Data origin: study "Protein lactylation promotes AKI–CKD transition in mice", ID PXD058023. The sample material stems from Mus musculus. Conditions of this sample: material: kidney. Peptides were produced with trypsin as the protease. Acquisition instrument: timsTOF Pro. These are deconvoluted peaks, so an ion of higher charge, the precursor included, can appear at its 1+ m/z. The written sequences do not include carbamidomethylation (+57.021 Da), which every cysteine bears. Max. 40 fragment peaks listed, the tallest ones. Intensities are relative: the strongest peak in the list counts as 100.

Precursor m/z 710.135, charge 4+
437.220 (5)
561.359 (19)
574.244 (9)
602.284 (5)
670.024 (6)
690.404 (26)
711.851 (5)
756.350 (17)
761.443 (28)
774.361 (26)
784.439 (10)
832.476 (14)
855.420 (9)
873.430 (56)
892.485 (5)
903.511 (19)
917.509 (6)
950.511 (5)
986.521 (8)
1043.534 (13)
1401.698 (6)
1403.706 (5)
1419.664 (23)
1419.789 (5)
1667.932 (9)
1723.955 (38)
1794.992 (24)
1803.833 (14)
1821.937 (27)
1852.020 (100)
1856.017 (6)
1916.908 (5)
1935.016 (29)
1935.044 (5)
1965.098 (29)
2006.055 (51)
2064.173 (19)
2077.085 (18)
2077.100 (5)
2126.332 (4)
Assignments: [(1852.02, "y18"), (873.43, "b8"), (2006.06, "b20"), (1723.96, "y16"), (1965.10, "y19"), (1935.02, "b19"), (761.44, "y6"), (1821.94, "b18"), (774.36, "b7"), (690.40, "y5"), (1794.99, "y17"), (903.51, "y8"), (2064.17, "y20"), (561.36, "y4"), (2077.09, "b21"), (756.35, "b7-H2O"), (832.48, "y7"), (1043.53, "b10"), (784.44, "y14++"), (855.42, "b8-H2O"), (574.24, "b5"), (986.52, "b9"), (917.51, "y26+++"), (437.22, "b8++")]
Peptide: SKDDQVTVIGAGVTLHEALAAAESLK[hydroxyisobutyryl]K
Confidence in the match: 90%
PTMs: hydroxyisobutyrylation on K26 | Intensity explained: 84% | Measured neutral mass: 2836.511 Da